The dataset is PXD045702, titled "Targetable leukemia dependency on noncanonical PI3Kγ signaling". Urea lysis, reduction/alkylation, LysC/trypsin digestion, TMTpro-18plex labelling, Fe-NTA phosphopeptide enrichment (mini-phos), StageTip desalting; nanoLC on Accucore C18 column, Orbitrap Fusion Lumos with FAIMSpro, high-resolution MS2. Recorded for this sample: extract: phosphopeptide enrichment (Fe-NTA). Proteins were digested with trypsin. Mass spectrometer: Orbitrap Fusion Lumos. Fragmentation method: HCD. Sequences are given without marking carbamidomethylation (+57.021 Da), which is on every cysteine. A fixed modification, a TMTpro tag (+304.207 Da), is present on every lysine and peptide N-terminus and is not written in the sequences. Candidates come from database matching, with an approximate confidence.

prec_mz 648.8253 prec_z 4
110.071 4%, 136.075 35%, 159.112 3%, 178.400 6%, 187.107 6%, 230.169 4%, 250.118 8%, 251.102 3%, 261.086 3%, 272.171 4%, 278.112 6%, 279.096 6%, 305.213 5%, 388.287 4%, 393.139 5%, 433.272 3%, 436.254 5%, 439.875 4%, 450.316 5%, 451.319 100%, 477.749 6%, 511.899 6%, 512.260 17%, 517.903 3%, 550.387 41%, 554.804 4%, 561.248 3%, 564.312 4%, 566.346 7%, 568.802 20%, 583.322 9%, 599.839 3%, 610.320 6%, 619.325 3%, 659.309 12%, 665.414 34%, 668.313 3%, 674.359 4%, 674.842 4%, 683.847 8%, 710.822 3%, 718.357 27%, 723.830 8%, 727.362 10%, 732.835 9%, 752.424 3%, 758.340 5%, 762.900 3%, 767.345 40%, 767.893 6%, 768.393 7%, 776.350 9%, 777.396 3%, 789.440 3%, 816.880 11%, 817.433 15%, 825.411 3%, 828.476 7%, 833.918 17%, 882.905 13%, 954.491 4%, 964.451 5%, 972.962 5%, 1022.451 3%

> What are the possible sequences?
MFPHHS[+79.9663]ITESVNYDVK (99%)

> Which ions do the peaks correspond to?
- 451.319: y1+
- 550.387: y2+
- 665.414: y3+
- 828.476: y4+
- 436.254: b1+
- 583.322: b2+
- 817.433: b4+
- 954.491: b5+
- 477.749: b5++
- 561.248: b6++
- 668.313: b8++
- 732.835: b9++
- 776.350: b10++
- 517.903: b10+++
- 882.905: b12++
- 512.260: b6-H3PO4++
- 568.802: b7-H3PO4++
- 619.325: b8-H3PO4++
- 659.309: b8-H2O++
- 683.847: b9-H3PO4++
- 723.830: b9-H2O++
- 727.362: b10-H3PO4++
- 767.345: b10-H2O++
- 816.880: b11-H2O++
- 833.918: b12-H3PO4++
- 972.962: b14-H3PO4++
- 789.440: a4+
- 159.112: int(SV-CO)
- 187.107: int(SV)
- 250.118: int(NY-CO)
- 251.102: int(YD-CO)
- 278.112: int(NY)
- 279.096: int(YD)
- 393.139: int(NYD)
- 110.071: immonium H
- 136.075: immonium Y
- 305.213: cleaved tag

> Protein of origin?
Nuclear pore complex protein Nup133 (NUP133, Q8WUM0), residues 67 to 82.

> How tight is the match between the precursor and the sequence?
Against the calculated m/z of 648.8258, the error is -0.8 ppm.